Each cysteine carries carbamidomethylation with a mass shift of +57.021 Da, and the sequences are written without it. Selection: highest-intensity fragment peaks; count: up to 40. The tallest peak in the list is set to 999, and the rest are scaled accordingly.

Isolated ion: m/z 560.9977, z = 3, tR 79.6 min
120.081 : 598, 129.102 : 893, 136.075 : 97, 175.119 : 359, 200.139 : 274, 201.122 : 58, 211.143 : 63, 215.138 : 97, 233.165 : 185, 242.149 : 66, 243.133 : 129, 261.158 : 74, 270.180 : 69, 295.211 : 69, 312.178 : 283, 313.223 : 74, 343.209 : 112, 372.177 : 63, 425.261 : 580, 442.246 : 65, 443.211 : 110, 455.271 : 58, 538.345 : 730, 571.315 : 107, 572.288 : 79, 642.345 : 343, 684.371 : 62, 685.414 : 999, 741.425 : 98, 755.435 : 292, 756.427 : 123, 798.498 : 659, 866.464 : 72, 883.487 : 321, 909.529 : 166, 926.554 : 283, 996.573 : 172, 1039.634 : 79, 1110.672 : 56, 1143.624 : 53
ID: AKLEEALQLFILHR
Conf.: almost certain
Modified residues: none | Molecular formula: C78H129N21O20 | Monoisotopic mass: 1679.9723 Da | Precursor mass error: -0.6 ppm | Precursor neutral mass: 1679.971 Da | Residues the ladder does not order: A1-K2
Fragment ions: 120.081 immonium F; 175.119 y1; 200.139 b2; 215.138 internal LE-CO; 233.165 internal LF-CO; 242.149 internal LQ; 243.133 internal LE; 261.158 internal LF; 295.211 b3-H2O; 312.178 y2; 313.223 b3; 343.209 y5(2+); 372.177 internal LEE; 425.261 y3; 442.246 b8(2+); 443.211 internal LEEA; 455.271 y7-NH3(2+); 538.345 y4; 642.345 b6; 685.414 y5; 741.425 y12(2+); 755.435 b7; 798.498 y6; 866.464 b8-NH3; 883.487 b8; 909.529 y7-NH3; 926.554 y7; 996.573 b9; 1039.634 y8; 1110.672 y9

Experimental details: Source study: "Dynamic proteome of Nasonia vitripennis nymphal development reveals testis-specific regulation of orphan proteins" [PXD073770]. Taxonomy: Nasonia vitripennis. Digestion of the proteins employed trypsin. Instrument used: Q Exactive HF.